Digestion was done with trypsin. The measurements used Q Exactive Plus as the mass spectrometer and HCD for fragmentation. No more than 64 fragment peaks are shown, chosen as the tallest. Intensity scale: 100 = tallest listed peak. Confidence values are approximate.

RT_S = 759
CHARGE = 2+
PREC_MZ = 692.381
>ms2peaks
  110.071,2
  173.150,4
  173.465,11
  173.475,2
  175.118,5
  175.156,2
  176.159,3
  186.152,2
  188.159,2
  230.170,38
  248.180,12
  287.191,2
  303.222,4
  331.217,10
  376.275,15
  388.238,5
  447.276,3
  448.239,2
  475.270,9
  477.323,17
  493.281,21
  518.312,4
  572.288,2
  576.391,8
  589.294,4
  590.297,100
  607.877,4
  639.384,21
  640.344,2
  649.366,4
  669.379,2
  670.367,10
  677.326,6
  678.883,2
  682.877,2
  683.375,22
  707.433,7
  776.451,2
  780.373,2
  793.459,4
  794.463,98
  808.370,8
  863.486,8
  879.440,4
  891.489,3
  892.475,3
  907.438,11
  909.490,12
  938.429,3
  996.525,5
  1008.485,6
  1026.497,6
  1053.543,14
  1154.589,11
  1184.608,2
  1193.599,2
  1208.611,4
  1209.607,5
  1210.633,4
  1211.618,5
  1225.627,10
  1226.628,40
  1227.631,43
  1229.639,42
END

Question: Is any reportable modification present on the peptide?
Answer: Yes, it carries a TMT 6/10/11-plex tag on the N-terminus, deamidation on N4 and a TMT 6/10/11-plex tag on K9.

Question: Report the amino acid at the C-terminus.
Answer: Lysine [K].

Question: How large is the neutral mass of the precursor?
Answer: 1382.747 Da, where the mass equals 2 times (m/z − 1.00728).

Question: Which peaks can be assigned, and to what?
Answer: 230.170 (whole tag) | 303.222 (a(1)) | 331.217 (b(1)) | 376.275 (y(1)) | 388.238 (b(2)) | 447.276 (a(3)) | 475.270 (b(3)) | 477.323 (y(2)) | 572.288 (b(4)-H2O) | 576.391 (y(3)) | 590.297 (b(4)) | 677.326 (b(5)) | 683.375 (precursor-H2O^2) | 707.433 (y(4)) | 776.451 (y(5)-H2O) | 780.373 (a(6)) | 794.463 (y(5)) | 808.370 (b(6)) | 879.440 (a(7)) | 907.438 (b(7)) | 909.490 (y(6)) | 996.525 (y(7)) | 1008.485 (b(8)) | 1053.543 (y(8))

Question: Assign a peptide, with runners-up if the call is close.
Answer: (+229.16)-TGSN(+0.98)SMVTK(+229.16), probability 99%

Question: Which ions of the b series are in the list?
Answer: b1, b2, b3, b4, b5, b6, b7 and b8.

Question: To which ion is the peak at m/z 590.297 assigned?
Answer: Peak m/z 590.297 -> b(4): the first 4 residues (TGSN), charge 1+.